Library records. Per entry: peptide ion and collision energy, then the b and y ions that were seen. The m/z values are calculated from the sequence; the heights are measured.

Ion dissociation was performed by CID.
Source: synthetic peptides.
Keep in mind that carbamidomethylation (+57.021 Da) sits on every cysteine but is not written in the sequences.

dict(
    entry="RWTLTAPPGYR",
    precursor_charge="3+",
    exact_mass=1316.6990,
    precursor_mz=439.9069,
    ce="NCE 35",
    peaks={172.097: (1, "b2 2+"), 175.119: (1, "y1"), 198.106: (1, "y3 2+"), 222.621: (1, "b3 2+"), 246.632: (1, "y4 2+"), 279.163: (1, "b4 2+"), 295.158: (100, "y5 2+"), 329.687: (3, "b5 2+"), 330.677: (8, "y6 2+"), 338.182: (1, "y2"), 343.188: (3, "b2"), 365.206: (11, "b6 2+"), 381.201: (4, "y7 2+"), 395.204: (2, "y3"), 413.732: (14, "b7 2+"), 444.235: (1, "b3"), 462.259: (1, "b8 2+"), 488.267: (1, "y9 2+"), 490.769: (1, "b9 2+"), 492.257: (20, "y4"), 557.319: (4, "b4"), 572.301: (1, "b10 2+"), 581.306: (1, "y10 2+"), 589.309: (36, "y5"), 658.367: (7, "b5"), 660.346: (3, "y6"), 729.404: (39, "b6"), 761.394: (2, "y7")}
)

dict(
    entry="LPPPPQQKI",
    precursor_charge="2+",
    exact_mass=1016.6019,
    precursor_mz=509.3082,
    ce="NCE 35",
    peaks={211.144: (21, "b2"), 260.197: (1, "y2"), 307.187: (1, "y5 2+"), 308.197: (4, "b3"), 355.713: (5, "y6 2+"), 388.255: (1, "y3"), 404.240: (100, "y7 2+"), 443.761: (2, "b8 2+"), 452.766: (83, "y8 2+"), 502.302: (1, "b5"), 516.314: (1, "y4"), 613.367: (3, "y5"), 630.361: (1, "b6"), 710.420: (12, "y6"), 758.420: (4, "b7"), 807.472: (96, "y7"), 886.515: (1, "b8"), 904.525: (1, "y8")}
)

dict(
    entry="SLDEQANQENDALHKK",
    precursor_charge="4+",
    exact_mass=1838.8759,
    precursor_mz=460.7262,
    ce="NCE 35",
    peaks={138.094: (1, "y3 3+"), 138.108: (1, "y2 2+"), 147.113: (1, "y1"), 201.123: (15, "b2"), 206.637: (1, "y3 2+"), 263.179: (1, "y4 2+"), 275.208: (1, "y2"), 298.698: (2, "y5 2+"), 316.150: (5, "b3"), 318.838: (1, "y8 3+"), 356.211: (4, "y6 2+"), 361.524: (8, "y9 3+"), 399.539: (19, "y10 3+"), 412.267: (3, "y3"), 413.233: (12, "y7 2+"), 423.218: (11, "y11 3+"), 445.193: (8, "b4"), 465.904: (1, "y12 3+"), 477.754: (22, "y8 2+"), 508.918: (3, "y13 3+"), 525.351: (1, "y4"), 541.783: (100, "y9 2+"), 547.261: (78, "y14 3+"), 573.251: (20, "b5"), 584.955: (1, "y15 3+"), 596.388: (1, "y5"), 598.805: (53, "y10 2+"), 634.323: (19, "y11 2+"), 644.289: (7, "b6"), 698.352: (8, "y12 2+"), 711.415: (1, "y6"), 758.332: (1, "b7"), 762.874: (1, "y13 2+"), 783.345: (1, "b14 2+"), 820.387: (1, "y14 2+"), 825.458: (1, "y7"), 886.390: (1, "b8")}
)

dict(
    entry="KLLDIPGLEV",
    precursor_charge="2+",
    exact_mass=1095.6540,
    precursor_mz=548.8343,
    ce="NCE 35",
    peaks={242.186: (1, "b2"), 247.129: (9, "y2"), 292.194: (1, "b5 2+"), 340.721: (1, "b6 2+"), 355.270: (7, "b3"), 360.213: (1, "y3"), 369.231: (1, "b7 2+"), 417.234: (2, "y4"), 425.773: (8, "b8 2+"), 470.297: (10, "b4"), 490.295: (76, "b9 2+"), 514.287: (98, "y5"), 583.381: (100, "b5"), 627.371: (8, "y6"), 680.434: (3, "b6"), 737.456: (4, "b7"), 742.398: (6, "y7"), 850.540: (42, "b8"), 855.482: (2, "y8"), 968.566: (1, "y9"), 979.582: (28, "b9")}
)

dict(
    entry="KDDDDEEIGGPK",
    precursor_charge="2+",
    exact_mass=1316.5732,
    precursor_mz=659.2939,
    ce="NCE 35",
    peaks={244.129: (11, "b2"), 244.166: (11, "y2"), 301.187: (4, "y3"), 358.208: (17, "y4"), 359.156: (13, "b3"), 365.193: (1, "y7 2+"), 424.151: (1, "b7 2+"), 471.293: (25, "y5"), 474.183: (22, "b4"), 509.204: (1, "b9 2+"), 586.241: (1, "b11 2+"), 589.210: (22, "b5"), 595.246: (1, "y11 2+"), 600.335: (15, "y6"), 718.253: (5, "b6"), 729.378: (44, "y7"), 844.405: (51, "y8"), 847.295: (14, "b7"), 959.432: (33, "y9"), 960.379: (21, "b8"), 1017.401: (3, "b9"), 1074.422: (52, "b10"), 1074.459: (52, "y10"), 1171.475: (5, "b11"), 1189.485: (100, "y11")}
)

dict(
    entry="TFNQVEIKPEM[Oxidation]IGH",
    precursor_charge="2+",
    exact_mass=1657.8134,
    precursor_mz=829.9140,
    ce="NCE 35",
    peaks={249.123: (2, "b2"), 326.182: (6, "y3"), 363.166: (4, "b3"), 414.208: (1, "y7 2+"), 473.218: (10, "y4"), 491.225: (14, "b4"), 529.287: (9, "b9 2+"), 535.271: (1, "y9 2+"), 590.293: (18, "b5"), 602.260: (10, "y5"), 648.834: (8, "y11 2+"), 667.326: (7, "b11 2+"), 699.313: (100, "y6"), 705.856: (59, "y12 2+"), 719.336: (16, "b6"), 752.379: (4, "b13 2+"), 779.390: (7, "y13 2+"), 832.420: (6, "b7"), 940.492: (47, "y8"), 960.515: (5, "b8"), 1057.568: (2, "b9"), 1069.535: (77, "y9"), 1168.603: (36, "y10"), 1186.610: (6, "b10"), 1296.662: (4, "y11"), 1333.646: (4, "b11"), 1410.705: (3, "y12"), 1446.730: (17, "b12"), 1503.751: (32, "b13")}
)

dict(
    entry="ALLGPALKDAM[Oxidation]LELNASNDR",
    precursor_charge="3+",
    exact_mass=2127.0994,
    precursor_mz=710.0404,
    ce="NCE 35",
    peaks={246.114: (2, "y4 2+"), 281.633: (1, "y5 2+"), 290.146: (4, "y2"), 298.213: (11, "b3"), 338.654: (2, "y6 2+"), 355.234: (18, "b4"), 395.196: (5, "y7 2+"), 404.189: (17, "y3"), 440.269: (1, "b9 2+"), 452.287: (6, "b5"), 491.221: (70, "y4"), 516.259: (14, "y9 2+"), 523.324: (7, "b6"), 549.305: (18, "b11 2+"), 562.258: (50, "y5"), 625.296: (11, "y11 2+"), 636.408: (19, "b7"), 670.368: (97, "b13 2+"), 676.301: (99, "y6"), 726.910: (44, "b14 2+"), 746.857: (15, "y13 2+"), 764.503: (5, "b8"), 783.932: (53, "b15 2+"), 789.385: (61, "y7"), 803.399: (7, "y14 2+"), 819.450: (89, "b16 2+"), 862.966: (22, "b17 2+"), 879.530: (26, "b9"), 887.444: (95, "y16 2+"), 915.954: (100, "y17 2+"), 918.428: (24, "y8"), 919.988: (17, "b18 2+"), 950.567: (30, "b10"), 977.501: (11, "b19 2+"), 1031.512: (13, "y9"), 1097.602: (11, "b11"), 1178.547: (2, "y10"), 1210.686: (4, "b12"), 1339.729: (6, "b13"), 1364.611: (1, "y12"), 1452.813: (1, "b14")}
)

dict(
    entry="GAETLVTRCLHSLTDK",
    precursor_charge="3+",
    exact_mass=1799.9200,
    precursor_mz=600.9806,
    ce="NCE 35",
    peaks={258.108: (4, "b3"), 262.140: (2, "y2"), 282.155: (1, "y5 2+"), 350.685: (5, "y6 2+"), 359.156: (4, "b4"), 363.187: (2, "y3"), 407.227: (1, "y7 2+"), 414.732: (2, "b8 2+"), 472.240: (7, "b5"), 476.271: (2, "y4"), 487.242: (3, "y8 2+"), 494.748: (2, "b9 2+"), 551.290: (1, "b10 2+"), 563.304: (15, "y5"), 565.293: (9, "y9 2+"), 571.309: (6, "b6"), 615.817: (27, "y10 2+"), 619.819: (14, "b11 2+"), 663.335: (4, "b12 2+"), 665.351: (78, "y11 2+"), 672.356: (39, "b7"), 700.362: (15, "y6"), 719.877: (3, "b13 2+"), 721.893: (49, "y12 2+"), 770.401: (5, "b14 2+"), 772.417: (100, "y13 2+"), 813.446: (3, "y7"), 827.914: (88, "b15 2+"), 828.457: (88, "b8"), 836.938: (77, "y14 2+"), 872.457: (2, "y15 2+"), 973.477: (4, "y8"), 988.488: (2, "b9"), 1101.572: (6, "b10"), 1238.631: (1, "b11"), 1438.747: (1, "b13")}
)

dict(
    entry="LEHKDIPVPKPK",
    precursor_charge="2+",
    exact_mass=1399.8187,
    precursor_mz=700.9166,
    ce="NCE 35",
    peaks={243.134: (1, "b2"), 244.166: (15, "y2"), 333.221: (1, "y6 2+"), 368.703: (1, "b6 2+"), 372.261: (2, "y3"), 380.193: (16, "b3"), 417.229: (2, "b7 2+"), 447.276: (1, "y8 2+"), 469.313: (35, "y4"), 508.288: (13, "b4"), 511.324: (4, "y9 2+"), 515.290: (9, "b9 2+"), 568.382: (3, "y5"), 579.338: (6, "b10 2+"), 579.853: (100, "y10 2+"), 623.315: (20, "b5"), 627.864: (6, "b11 2+"), 644.375: (6, "y11 2+"), 665.434: (60, "y6"), 736.399: (42, "b6"), 778.519: (28, "y7"), 833.452: (2, "b7"), 893.545: (41, "y8"), 932.520: (47, "b8"), 1021.640: (20, "y9"), 1029.573: (2, "b9"), 1157.668: (27, "b10"), 1158.699: (20, "y10"), 1254.720: (1, "b11"), 1287.742: (1, "y11")}
)